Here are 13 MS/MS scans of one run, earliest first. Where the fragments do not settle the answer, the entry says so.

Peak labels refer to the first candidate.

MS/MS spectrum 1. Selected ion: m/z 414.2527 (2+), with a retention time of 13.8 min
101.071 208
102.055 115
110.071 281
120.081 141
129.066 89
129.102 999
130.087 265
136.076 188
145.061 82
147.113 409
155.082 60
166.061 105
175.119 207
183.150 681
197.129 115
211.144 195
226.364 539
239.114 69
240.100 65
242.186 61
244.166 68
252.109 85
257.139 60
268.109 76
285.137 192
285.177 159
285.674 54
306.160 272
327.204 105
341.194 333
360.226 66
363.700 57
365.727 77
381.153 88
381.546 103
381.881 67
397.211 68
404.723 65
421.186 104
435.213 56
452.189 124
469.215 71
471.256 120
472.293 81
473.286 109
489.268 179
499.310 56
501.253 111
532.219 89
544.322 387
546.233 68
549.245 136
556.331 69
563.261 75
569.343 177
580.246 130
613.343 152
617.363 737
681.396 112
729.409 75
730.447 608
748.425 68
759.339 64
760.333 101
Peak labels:
m/z 147.11: y1 +K
m/z 360.23: y3 +NV
m/z 489.27: y4 +E
m/z 617.36: y5 +K
m/z 730.45: y6 +L
m/z 365.73: y6 2+
m/z 211.14: b2 +PL
m/z 681.40: b6
m/z 129.10: y1-H2O
m/z 130.09: y1-NH3
m/z 471.26: y4-H2O
m/z 183.15: a2
m/z 102.06: imm E
Top candidate: PLKENVK - almost certain
Mods: none
Formula: C37H66N10O11
Bonds covered: 5 of 6
Termini: one end was not made by the enzyme

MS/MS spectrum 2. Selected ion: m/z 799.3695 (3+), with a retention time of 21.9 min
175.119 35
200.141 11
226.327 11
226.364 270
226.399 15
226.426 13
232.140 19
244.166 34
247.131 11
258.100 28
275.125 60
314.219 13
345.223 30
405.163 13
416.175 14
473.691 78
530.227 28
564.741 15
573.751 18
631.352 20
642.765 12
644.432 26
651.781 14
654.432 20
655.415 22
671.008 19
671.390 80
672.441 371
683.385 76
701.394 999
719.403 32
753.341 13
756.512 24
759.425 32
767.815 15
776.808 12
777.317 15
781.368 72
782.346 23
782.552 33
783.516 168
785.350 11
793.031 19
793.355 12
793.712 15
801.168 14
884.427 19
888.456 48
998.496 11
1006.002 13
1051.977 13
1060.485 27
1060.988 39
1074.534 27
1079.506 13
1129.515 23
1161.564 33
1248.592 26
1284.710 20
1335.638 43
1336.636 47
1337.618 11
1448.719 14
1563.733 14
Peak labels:
m/z 175.12: y1 +R
m/z 631.35: y5
m/z 759.43: y6 +Q
m/z 888.46: y7 +E
m/z 1074.53: y8 +W
m/z 1161.56: y9 +S
m/z 1248.59: y10 +S
m/z 1335.64: y11 +S
m/z 1448.72: y12 +L
m/z 1563.73: y13 +D
m/z 1060.49: y19 2+
m/z 275.13: b2 +HH
m/z 416.18: b8 2+
m/z 473.69: b9 2+ +D
m/z 530.23: b10 2+ +L
m/z 573.75: b11 2+ +S
m/z 1051.98: y19-NH3 2+
m/z 564.74: b11-H2O 2+
m/z 651.78: b13-H2O 2+
m/z 247.13: a2
m/z 793.03: parent-NH3 3+
m/z 1060.99: y19 2+ 13C
m/z 1336.64: y11 13C
Top candidate: HHASSSSHDLSSSWEQTNLQR via the M+2 peak - almost certain
Mods: none
Formula: C98H148N34O37
Bonds covered: 11 of 20

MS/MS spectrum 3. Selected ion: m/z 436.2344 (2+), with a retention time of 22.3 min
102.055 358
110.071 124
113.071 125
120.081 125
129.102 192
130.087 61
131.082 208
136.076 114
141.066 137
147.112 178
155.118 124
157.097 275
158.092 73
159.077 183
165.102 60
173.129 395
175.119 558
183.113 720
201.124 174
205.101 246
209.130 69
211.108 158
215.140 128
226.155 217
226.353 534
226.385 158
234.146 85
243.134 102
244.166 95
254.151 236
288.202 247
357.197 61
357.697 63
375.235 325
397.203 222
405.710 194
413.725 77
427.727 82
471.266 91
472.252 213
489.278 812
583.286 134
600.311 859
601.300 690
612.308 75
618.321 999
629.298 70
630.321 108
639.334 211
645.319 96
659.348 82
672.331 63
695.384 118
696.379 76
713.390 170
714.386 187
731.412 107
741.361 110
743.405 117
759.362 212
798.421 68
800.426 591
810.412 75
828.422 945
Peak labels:
m/z 175.12: y1 +R
m/z 288.20: y2 +L
m/z 375.24: y3 +S
m/z 489.28: y4 +N
m/z 600.31: y5 +E[-18.0106]
m/z 713.39: y6 +L
m/z 357.20: y6 2+
m/z 800.43: y7 +S
m/z 159.08: b2 +AS
m/z 158.09: y1-NH3
m/z 471.27: y4-H2O
m/z 472.25: y4-NH3
m/z 583.29: y5-NH3
m/z 695.38: y6-H2O
m/z 141.07: b2-H2O
m/z 254.15: b3-H2O
m/z 131.08: a2
m/z 244.17: a3
m/z 427.73: parent-NH3 2+
Top candidate: ASLE[-18.0106]NSLR - highly likely
Mods: dehydration on E4
Formula: C36H62N12O13
Bonds covered: 7 of 7

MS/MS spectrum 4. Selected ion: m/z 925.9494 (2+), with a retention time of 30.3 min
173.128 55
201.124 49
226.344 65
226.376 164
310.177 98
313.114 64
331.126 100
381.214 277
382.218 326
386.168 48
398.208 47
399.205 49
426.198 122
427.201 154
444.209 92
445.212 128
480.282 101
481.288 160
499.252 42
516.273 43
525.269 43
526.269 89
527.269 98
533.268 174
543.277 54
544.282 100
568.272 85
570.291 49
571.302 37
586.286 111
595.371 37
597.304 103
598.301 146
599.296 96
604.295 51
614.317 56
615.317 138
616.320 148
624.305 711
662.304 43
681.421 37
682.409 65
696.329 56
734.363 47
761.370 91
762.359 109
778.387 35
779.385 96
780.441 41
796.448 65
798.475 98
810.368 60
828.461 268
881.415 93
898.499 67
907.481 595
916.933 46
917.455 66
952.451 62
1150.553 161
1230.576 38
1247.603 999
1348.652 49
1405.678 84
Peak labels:
m/z 533.27: y5
m/z 696.33: y6 +Y
m/z 810.37: y7 +N
m/z 881.42: y8 +A
m/z 952.45: y9 +A
m/z 1150.55: y11 +PT
m/z 1247.60: y12 +P
m/z 624.31: y12 2+
m/z 1348.65: y13 +T
m/z 1405.68: y14 +G
m/z 201.12: b2 +SL
m/z 604.30: b7
m/z 1230.58: y12-NH3
m/z 586.29: b7-H2O
m/z 173.13: a2
Top candidate: SLTGSGTPPTAANYPSSSR - almost certain
Mods: none
Formula: C77H123N23O30
Bonds covered: 10 of 18
Termini: one end was not made by the enzyme

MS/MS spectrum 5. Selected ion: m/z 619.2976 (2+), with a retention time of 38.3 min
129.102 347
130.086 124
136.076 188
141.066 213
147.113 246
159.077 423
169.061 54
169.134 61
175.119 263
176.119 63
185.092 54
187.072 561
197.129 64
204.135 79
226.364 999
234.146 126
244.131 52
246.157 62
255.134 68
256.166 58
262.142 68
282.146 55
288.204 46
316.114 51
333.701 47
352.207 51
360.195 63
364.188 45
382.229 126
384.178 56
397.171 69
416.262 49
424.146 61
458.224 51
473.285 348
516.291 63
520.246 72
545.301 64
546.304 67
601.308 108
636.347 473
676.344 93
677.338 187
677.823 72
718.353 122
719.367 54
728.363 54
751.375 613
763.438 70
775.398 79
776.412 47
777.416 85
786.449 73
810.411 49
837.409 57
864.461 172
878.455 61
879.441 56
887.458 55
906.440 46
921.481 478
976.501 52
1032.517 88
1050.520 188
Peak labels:
m/z 175.12: y1 +R
m/z 246.16: y2 +A
m/z 416.26: y4 +GI
m/z 473.29: y5 +G
m/z 636.35: y6 +Y
m/z 751.38: y7 +D
m/z 864.46: y8 +L
m/z 921.48: y9 +G
m/z 1050.52: y10 +E
m/z 187.07: b2 +GE
m/z 316.11: b3 +E
m/z 1032.52: y10-H2O
m/z 169.06: b2-H2O
m/z 159.08: a2
m/z 136.08: imm Y
Top candidate: GEEGLDYGGIAR via the M+1 peak - highly likely
Mods: none
Formula: C52H81N15O20
Bonds covered: 9 of 11

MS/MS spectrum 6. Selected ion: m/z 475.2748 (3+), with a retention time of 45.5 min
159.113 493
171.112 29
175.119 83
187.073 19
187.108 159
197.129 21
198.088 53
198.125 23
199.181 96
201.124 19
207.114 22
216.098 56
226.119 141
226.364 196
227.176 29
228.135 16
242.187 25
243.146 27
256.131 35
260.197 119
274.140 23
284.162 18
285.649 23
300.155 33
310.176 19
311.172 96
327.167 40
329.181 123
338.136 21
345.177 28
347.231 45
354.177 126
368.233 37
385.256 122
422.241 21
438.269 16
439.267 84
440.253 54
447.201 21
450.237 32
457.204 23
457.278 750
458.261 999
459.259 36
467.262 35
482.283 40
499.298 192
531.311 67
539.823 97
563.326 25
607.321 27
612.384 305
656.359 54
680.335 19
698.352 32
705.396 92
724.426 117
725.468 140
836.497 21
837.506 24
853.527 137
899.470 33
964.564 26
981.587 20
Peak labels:
m/z 175.12: y1 +R
m/z 385.26: y3 +PI
m/z 499.30: y4 +N
m/z 612.38: y5 +I
m/z 725.47: y6 +I
m/z 853.53: y7 +Q
m/z 981.59: y8 +Q
m/z 539.82: y9 2+ +P
m/z 187.11: b2 +SV
m/z 274.14: b3 +S
m/z 345.18: b4 +A
m/z 698.35: b7 +PQQ
m/z 368.23: y3-NH3
m/z 836.50: y7-NH3
m/z 964.56: y8-NH3
m/z 531.31: y9-NH3 2+
m/z 256.13: b3-H2O
m/z 327.17: b4-H2O
m/z 680.34: b7-H2O
m/z 159.11: a2
m/z 354.18: internal-PQQ
m/z 438.27: internal-IINP
m/z 467.26: internal-PQQI
m/z 837.51: y7-NH3 13C
Top candidate: SVSAPQQIINPIR via the M+1 peak - almost certain
Mods: none
Formula: C62H107N19O19
Bonds covered: 10 of 12

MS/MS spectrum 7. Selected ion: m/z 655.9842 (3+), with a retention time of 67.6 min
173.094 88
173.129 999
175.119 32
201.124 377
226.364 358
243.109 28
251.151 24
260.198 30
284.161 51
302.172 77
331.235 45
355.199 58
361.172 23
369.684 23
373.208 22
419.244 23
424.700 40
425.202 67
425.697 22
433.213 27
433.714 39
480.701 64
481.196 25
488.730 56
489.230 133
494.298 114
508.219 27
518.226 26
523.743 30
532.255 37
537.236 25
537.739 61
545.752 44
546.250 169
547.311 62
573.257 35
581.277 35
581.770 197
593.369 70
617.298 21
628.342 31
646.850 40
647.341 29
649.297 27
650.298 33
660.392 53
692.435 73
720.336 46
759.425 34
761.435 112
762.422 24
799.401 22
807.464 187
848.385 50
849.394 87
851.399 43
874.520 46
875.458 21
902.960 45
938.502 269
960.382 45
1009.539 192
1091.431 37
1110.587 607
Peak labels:
m/z 175.12: y1 +R
m/z 419.24: y3 +MI
m/z 547.31: y4 +Q
m/z 660.39: y5 +L
m/z 761.44: y6 +T
m/z 874.52: y7 +L
m/z 759.43: y12 2+
m/z 902.96: y15 2+ +GDD
m/z 960.38: b8
m/z 480.70: b8 2+
m/z 1091.43: b9 +M
Top candidate: C[+57.0215]GDDLRQDMLTLQMIR via the M+1 peak - highly likely
Mods: carbamidomethylation on C1
Formula: C79H137N25O27S3
Bonds covered: 9 of 15

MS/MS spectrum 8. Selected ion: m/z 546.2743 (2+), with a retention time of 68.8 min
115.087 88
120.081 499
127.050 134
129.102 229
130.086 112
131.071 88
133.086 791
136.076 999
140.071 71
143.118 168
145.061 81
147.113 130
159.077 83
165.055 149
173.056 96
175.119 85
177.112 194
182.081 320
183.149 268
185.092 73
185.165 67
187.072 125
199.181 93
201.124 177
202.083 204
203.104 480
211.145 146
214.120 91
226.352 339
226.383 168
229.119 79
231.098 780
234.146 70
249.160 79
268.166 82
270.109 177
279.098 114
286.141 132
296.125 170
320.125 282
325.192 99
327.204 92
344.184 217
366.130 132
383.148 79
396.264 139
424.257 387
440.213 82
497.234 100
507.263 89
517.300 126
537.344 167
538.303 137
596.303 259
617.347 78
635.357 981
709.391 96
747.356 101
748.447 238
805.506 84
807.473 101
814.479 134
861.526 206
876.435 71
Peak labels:
m/z 182.08: y1 +Y
m/z 296.13: y2 +N
m/z 173.06: b2 +GD
m/z 270.11: b3 +P
m/z 440.21: b5 +LG
m/z 497.23: b6 +G
m/z 596.30: b7 +V
m/z 709.39: b8 +I
m/z 279.10: y2-NH3
m/z 366.13: y3-NH3
m/z 145.06: a2
m/z 214.12: internal-GGV
m/z 268.17: internal-PLG
m/z 327.20: internal-LGGV
m/z 424.26: internal-PLGGV
m/z 537.34: internal-PLGGVI
m/z 136.08: imm Y
Top candidate: GDPLGGVISNY - almost certain
Mods: none
Formula: C48H74N12O17
Bonds covered: 8 of 10
Termini: one end was not made by the enzyme

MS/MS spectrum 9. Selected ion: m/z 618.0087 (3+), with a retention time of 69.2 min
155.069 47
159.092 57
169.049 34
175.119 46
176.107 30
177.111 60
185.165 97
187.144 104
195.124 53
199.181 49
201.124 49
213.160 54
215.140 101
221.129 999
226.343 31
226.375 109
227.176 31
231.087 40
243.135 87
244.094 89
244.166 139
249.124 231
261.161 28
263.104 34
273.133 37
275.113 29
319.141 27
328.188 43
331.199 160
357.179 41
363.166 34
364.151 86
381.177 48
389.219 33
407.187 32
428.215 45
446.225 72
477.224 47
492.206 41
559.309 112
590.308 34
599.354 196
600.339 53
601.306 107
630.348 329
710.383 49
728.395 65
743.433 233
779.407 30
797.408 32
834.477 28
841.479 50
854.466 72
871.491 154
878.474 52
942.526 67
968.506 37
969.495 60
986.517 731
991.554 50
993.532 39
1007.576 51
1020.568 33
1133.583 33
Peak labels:
m/z 389.22: y3 +NQK
m/z 599.35: y5 +PL
m/z 728.40: y6 +E
m/z 841.48: y7 +I
m/z 942.53: y8 +T
m/z 213.16: b2 +IV
m/z 328.19: b3 +D
m/z 710.38: b7
m/z 797.41: b8 +S
m/z 993.53: b10-H2O
m/z 185.17: a2
Top candidate: IVDIGPDSLTIEPLNQK - highly likely
Mods: none
Formula: C82H138N20O28
Bonds covered: 9 of 16
Termini: one end was not made by the enzyme

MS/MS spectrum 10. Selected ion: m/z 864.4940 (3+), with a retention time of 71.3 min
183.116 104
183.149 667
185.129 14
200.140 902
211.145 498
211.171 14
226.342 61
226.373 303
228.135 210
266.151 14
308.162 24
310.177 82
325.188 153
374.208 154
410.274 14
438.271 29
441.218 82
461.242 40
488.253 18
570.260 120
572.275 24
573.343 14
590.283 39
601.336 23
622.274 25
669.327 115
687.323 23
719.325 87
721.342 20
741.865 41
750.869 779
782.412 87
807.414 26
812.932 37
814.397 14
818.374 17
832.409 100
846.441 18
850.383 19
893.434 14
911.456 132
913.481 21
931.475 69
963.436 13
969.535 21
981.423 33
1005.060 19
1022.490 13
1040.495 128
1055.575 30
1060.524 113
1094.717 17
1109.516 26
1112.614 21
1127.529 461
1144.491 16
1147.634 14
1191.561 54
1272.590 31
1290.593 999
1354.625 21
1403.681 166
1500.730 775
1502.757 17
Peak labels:
m/z 812.93: y17 2+
m/z 969.54: y20 2+ +ISL
m/z 1005.06: y21 2+ +A
m/z 1055.58: y22 2+ +T
m/z 1147.63: y24 2+ +AL
m/z 185.13: b2 +IA
Top candidate: IALALTAISLGTAR[+14.0157]PPPSMSAAGLAAR - less likely

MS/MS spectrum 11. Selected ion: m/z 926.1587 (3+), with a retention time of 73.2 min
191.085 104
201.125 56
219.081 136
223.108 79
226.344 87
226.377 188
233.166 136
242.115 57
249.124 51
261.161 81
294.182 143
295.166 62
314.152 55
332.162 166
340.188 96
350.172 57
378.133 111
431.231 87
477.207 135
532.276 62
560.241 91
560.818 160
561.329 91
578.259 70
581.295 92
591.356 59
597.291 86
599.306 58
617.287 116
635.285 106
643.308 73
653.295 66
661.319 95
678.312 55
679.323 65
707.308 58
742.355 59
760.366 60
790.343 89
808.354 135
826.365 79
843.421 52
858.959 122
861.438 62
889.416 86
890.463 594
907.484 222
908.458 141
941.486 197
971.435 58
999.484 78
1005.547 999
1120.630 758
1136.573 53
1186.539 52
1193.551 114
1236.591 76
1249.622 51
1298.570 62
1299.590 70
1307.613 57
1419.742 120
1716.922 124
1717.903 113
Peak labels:
m/z 1120.63: y9
m/z 560.82: y9 2+
m/z 1419.74: y12 +PSD
m/z 1716.92: y15 +PSL
m/z 858.96: y15 2+
m/z 1005.55: y18 2+ +PPV
m/z 219.08: b2 +SM
m/z 332.16: b3 +L
m/z 653.30: b6 +SSF
m/z 314.15: b3-H2O
m/z 635.29: b6-H2O
m/z 191.09: a2
m/z 294.18: internal-PPV
m/z 591.36: internal-PPVPSL
m/z 597.29: internal-PSLPSD
Top candidate: SMLSSFLPPVPSLPSDPPEHFPLRK via the M+1 peak - highly likely
Mods: none
Formula: C129H199N31O35S
Bonds covered: 7 of 24

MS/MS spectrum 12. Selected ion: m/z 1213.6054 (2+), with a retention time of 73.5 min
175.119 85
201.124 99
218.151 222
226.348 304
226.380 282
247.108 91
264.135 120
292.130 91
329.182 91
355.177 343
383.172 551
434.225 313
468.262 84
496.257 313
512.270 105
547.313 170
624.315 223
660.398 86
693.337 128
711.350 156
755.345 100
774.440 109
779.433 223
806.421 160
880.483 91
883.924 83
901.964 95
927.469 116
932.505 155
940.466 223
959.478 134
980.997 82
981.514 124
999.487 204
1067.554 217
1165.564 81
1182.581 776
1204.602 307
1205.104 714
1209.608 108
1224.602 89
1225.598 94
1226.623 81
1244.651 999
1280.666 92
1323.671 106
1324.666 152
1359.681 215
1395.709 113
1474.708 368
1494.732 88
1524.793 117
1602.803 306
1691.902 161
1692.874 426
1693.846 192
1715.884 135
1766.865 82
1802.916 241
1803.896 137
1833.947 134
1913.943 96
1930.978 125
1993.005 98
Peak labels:
m/z 175.12: y1 +R
m/z 755.35: y6
m/z 981.51: y8 +LI
m/z 1224.60: y10 +NE
m/z 1323.67: y11 +V
m/z 201.12: b2 +SL
m/z 1182.58: b12-H2O
m/z 1225.60: y10 13C
m/z 1324.67: y11 13C
Top candidate: SLVESGC[+57.0215]PASIVNELIENAHER via the M+2 peak - more likely than not; else SLVESGC[+57.0215]PASIVN[+0.9840]ELIENAHER via the M+1 peak - less likely
The 1 Da shift has two readings: isotope or deamidation.

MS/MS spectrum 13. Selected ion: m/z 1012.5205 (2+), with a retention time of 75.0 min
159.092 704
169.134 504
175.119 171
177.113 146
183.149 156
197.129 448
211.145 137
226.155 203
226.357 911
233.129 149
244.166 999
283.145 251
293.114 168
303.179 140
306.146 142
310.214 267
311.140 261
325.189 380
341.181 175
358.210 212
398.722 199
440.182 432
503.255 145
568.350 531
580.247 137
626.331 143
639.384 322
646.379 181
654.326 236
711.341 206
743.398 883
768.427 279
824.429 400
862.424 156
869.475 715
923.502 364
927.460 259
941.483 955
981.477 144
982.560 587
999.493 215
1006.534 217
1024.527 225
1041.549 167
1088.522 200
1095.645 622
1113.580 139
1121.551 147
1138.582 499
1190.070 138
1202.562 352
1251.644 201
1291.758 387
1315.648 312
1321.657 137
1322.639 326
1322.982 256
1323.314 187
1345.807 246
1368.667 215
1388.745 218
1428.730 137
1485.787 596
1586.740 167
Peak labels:
m/z 175.12: y1 +R
m/z 1388.75: y12
m/z 1485.79: y13 +P
m/z 743.40: y13 2+
m/z 311.14: b2 +FY
m/z 440.18: b3 +E
m/z 283.15: a2
Top candidate: FYEVPPHLFAVADTVYR - more likely than not

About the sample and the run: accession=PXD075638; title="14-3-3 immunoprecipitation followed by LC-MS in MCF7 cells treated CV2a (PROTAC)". The sample under study is from Homo sapiens. The study tests whether a molecular glue-based PROTAC (CV2a), linking a 14-3-3/ERα stabilizer to a VHL ligand, stabilizes the 14-3-3/ERα complex in cells. MCF7 cells were treated with vehicle (DMSO) or 10 µM CV2a for 6 or 24 h, and endogenous 14-3-3 was immunoprecipitated and its interactors were profiled by label-free LC-MS/MS. Sample conditions: strain: MCF7; material: cells; extract: pan-14-3-3 immunoprecipitation. The sample was digested using trypsin. Spectra were recorded on Orbitrap Exploris 480 using HCD fragmentation.